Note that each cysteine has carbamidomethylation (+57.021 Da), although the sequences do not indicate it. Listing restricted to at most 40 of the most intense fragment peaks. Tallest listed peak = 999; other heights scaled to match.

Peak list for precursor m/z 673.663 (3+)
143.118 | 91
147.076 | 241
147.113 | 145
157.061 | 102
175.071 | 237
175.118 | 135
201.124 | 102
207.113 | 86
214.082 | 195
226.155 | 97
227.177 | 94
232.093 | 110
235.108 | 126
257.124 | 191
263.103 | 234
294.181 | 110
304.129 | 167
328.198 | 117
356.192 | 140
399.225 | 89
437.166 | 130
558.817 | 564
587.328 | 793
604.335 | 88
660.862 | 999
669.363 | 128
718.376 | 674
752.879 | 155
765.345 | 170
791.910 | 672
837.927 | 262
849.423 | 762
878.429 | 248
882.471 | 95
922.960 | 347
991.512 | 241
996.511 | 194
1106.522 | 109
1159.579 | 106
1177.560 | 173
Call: SSFDFDFGPPSRPAPAPAR
Probability correct: 0.90
Mods: none
Theoretical neutral mass: 2017.9646 Da
Matched intensity: 64%
Backbone bonds with an ion: 8 of 18
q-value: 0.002
Source protein: Uncharacterized protein (PSYICH_LOCUS696, A0A9P0CF99)
Residues: 198-216
Termini: one end was not made by the enzyme
Explained peaks:
- a2, 147.076
- b2-H2O, 157.061
- b2, 175.071
- y1, 175.118
- int(SF-CO), 207.113
- int(SF), 235.108
- int(FD), 263.103
- b3-H2O, 304.129
- b4, 437.166
- y11++, 558.817
- y12++, 587.328
- y13++, 660.862
- y14++, 718.376
- y15++, 791.910
- y16++, 849.423
- y17++, 922.960

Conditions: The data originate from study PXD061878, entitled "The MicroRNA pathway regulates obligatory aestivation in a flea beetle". The biological material was derived from Psylliodes chrysocephalus. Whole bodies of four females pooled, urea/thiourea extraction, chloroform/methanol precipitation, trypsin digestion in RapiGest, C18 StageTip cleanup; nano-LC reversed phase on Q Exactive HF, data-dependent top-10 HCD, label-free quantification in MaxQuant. Conditions of this sample: material: whole body, adult females (pool of 4). Digestion protease: trypsin. Fragmented by HCD.